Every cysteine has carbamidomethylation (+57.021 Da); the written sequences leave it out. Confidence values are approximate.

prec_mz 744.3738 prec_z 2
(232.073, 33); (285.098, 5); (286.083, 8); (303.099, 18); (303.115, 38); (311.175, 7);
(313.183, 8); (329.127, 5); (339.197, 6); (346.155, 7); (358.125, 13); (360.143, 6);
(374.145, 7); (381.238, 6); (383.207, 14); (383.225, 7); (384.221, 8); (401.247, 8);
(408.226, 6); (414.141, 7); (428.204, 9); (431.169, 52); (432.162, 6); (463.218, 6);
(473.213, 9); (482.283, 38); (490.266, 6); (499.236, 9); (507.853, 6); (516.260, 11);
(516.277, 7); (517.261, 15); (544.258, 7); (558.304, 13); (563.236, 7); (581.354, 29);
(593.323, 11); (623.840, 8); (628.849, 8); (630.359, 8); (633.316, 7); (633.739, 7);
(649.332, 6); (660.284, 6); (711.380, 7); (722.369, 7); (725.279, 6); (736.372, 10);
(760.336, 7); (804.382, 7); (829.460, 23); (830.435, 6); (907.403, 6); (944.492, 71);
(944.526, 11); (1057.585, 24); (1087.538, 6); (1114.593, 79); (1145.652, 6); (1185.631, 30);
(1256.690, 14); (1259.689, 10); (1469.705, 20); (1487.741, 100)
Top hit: CAAAGIDTFVVHAR
Confidence in the match: 0.99
Modified residues: only the fixed ones; Molecular formula: C64H102N20O19S; Error: -1.4 ppm; Matched intensity: 65%; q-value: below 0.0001; Species: Caulobacter vibrioides; Observed mass: 1486.733 Da
Identified fragments:
(232.073, 33) <b2>; (285.098, 5) <b3-H2O>; (286.083, 8) <unknown>; (303.099, 18) <unknown>; (303.115, 38) <b3>; (311.175, 7) <unknown>;
(313.183, 8) <unknown>; (329.127, 5) <unknown>; (339.197, 6) <unknown>; (346.155, 7) <a4>; (358.125, 13) <unknown>; (360.143, 6) <unknown>;
(374.145, 7) <b4>; (381.238, 6) <unknown>; (383.207, 14) <unknown>; (383.225, 7) <unknown>; (384.221, 8) <unknown>; (401.247, 8) <unknown>;
(408.226, 6) <unknown>; (414.141, 7) <unknown>; (428.204, 9) <unknown>; (431.169, 52) <b5>; (432.162, 6) <unknown>; (463.218, 6) <internal-DTFV>;
(473.213, 9) <unknown>; (482.283, 38) <y4>; (490.266, 6) <unknown>; (499.236, 9) <unknown>; (507.853, 6) <unknown>; (516.260, 11) <a6>;
(516.277, 7) <unknown>; (517.261, 15) <unknown>; (544.258, 7) <b6>; (558.304, 13) <unknown>; (563.236, 7) <unknown>; (581.354, 29) <y5>;
(593.323, 11) <y11++>; (623.840, 8) <unknown>; (628.849, 8) <y12++>; (630.359, 8) <unknown>; (633.316, 7) <unknown>; (633.739, 7) <unknown>;
(649.332, 6) <unknown>; (660.284, 6) <unknown>; (711.380, 7) <y6-NH3>; (722.369, 7) <unknown>; (725.279, 6) <unknown>; (736.372, 10) <unknown>;
(760.336, 7) <b8>; (804.382, 7) <unknown>; (829.460, 23) <y7>; (830.435, 6) <unknown>; (907.403, 6) <b9>; (944.492, 71) <y8>;
(944.526, 11) <unknown>; (1057.585, 24) <y9>; (1087.538, 6) <b11-H2O>; (1114.593, 79) <y10>; (1145.652, 6) <unknown>; (1185.631, 30) <y11>;
(1256.690, 14) <y12>; (1259.689, 10) <unknown>; (1469.705, 20) <unknown>; (1487.741, 100) <p>

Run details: Sample species: Caulobacter vibrioides NA1000. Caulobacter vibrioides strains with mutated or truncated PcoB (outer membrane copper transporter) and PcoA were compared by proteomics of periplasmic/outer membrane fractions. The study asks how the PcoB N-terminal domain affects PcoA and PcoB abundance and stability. Peptides were generated by digestion with trypsin. Spectrometer: timsTOF Pro.